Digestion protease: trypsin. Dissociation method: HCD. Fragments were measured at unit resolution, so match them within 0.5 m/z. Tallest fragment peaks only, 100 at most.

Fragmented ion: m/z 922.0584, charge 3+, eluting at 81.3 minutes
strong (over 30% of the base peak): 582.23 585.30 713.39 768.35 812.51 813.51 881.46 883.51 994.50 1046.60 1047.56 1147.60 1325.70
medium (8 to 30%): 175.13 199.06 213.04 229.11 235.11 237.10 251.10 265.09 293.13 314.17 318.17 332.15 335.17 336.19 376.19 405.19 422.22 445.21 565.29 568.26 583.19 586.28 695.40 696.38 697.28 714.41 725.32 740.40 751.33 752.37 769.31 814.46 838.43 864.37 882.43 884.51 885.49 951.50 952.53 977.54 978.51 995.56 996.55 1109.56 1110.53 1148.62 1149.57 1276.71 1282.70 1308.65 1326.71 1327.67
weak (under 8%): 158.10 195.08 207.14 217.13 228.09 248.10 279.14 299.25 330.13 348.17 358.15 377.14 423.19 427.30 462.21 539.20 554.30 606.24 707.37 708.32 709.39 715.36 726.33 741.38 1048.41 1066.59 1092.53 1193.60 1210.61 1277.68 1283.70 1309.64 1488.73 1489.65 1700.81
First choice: (+43.01)-GNDDHWIIDTDYETYAVQYSC(+57.02)R
Estimated confidence: likely
What each peak is:
- 175.13: y1 +R
- 335.17: y2 +C(+57.02)
- 422.22: y3 +S
- 585.30: y4 +Y
- 293.13: y4++
- 713.39: y5 +Q
- 812.51: y6 +V
- 883.51: y7 +A
- 1046.60: y8 +Y
- 1147.60: y9 +T
- 1276.71: y10 +E
- 330.13: b3 +(+43.01)-GND
- 445.21: b4 +D
- 582.23: b5 +H
- 768.35: b6 +W
- 881.46: b7 +I
- 994.50: b8 +I
- 1109.56: b9 +D
- 1210.61: b10 +T
- 1325.70: b11 +D
- 1488.73: b12 +Y
- 158.10: y1-NH3
- 318.17: y2-NH3
- 405.19: y3-NH3
- 568.26: y4-NH3
- 695.40: y5-H2O
- 696.38: y5-NH3
- 427.30: b4-H2O
- 565.29: b5-NH3
- 751.33: b6-NH3
- 864.37: b7-NH3
- 1193.60: b10-NH3
- 1700.81: b14-H2O
- 554.30: a5
- 423.19: y3 isotope
- 583.19: b5 isotope
- 586.28: y4 isotope
- 714.41: y5 isotope
- 752.37: b6-NH3 isotope
- 769.31: b6 isotope
- 813.51: y6 isotope
- 882.43: b7 isotope
- 884.51: y7 isotope
- 995.56: b8 isotope
- 1047.56: y8 isotope
- 1110.53: b9 isotope
- 1148.62: y9 isotope
- 1277.68: y10 isotope
- 1326.71: b11 isotope
- 1489.65: b12 isotope